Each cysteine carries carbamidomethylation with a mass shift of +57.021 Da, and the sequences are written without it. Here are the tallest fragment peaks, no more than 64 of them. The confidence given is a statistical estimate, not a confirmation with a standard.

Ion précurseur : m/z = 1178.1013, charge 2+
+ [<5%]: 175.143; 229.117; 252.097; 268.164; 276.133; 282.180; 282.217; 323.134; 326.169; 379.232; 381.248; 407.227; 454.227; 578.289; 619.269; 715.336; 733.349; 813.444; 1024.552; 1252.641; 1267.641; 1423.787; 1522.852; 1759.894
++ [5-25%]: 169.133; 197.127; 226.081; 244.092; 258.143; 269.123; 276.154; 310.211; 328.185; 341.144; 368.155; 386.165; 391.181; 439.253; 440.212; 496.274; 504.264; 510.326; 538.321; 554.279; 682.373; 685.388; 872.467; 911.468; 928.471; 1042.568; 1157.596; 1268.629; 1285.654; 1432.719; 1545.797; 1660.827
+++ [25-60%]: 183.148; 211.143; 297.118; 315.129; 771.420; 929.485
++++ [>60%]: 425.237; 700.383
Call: ENAAPIVDLFQDLGTAPVIDEK
Conf.: 99%
Other contenders: none in contention
Modified residues: none
Chemical formula: C105H167N25O36
Theoretical neutral mass: 2354.2006 Da
Precursor mass error: -5.3 ppm
Matched intensity: 87%
Bonds covered: 17 of 21
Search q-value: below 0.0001
Protein: Pyrroline-5-carboxylate reductase (proC, A5FLP2)
Protein positions: 135-156
Species: Flavobacterium johnsoniae
Neutral mass: 2354.188 Da
Order taken from the database: E1-N2, P5-I6, P17-V18, E21-K22
Explained peaks: y6 (700.38), internal PIVD (425.24), b3-H2O (297.12), b3 (315.13), y9 (929.49), internal PI-CO (183.15), internal PI (211.14), y7 (771.42), y3 (391.18), b2 (244.09), y10 (1042.57), y4 (504.26), internal PIV (310.21), y2 (276.15), b2-H2O (226.08), y17-NH3^2 (928.47), internal PIVDL (538.32), y11 (1157.60), y13 (1432.72), y2-H2O (258.14), b4-H2O (368.16), internal PV (197.13), y12-NH3 (1268.63), b4 (386.17), y15 (1660.83), internal PVIDE (554.28), y12 (1285.65), y8 (872.47), y6-H2O (682.37), internal PV-CO (169.13), internal PIVDLF (685.39), internal IVD (328.19), y14 (1545.80), y9-H2O (911.47), internal APIV (381.25), internal APV (268.16), internal DL (229.12), b6-H2O (578.29), y10-H2O (1024.55), internal API (282.18), internal FQ (276.13), y12-H2O (1267.64), y16 (1759.89)

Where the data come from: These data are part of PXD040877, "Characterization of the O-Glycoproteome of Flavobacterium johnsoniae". Taxon: Flavobacterium johnsoniae UW101. The sample: strain: UW101; material: soluble fraction; extract: SDS-PAGE gel bands, trypsin digest. Cleaved with trypsin. Instrument = Orbitrap Fusion Lumos.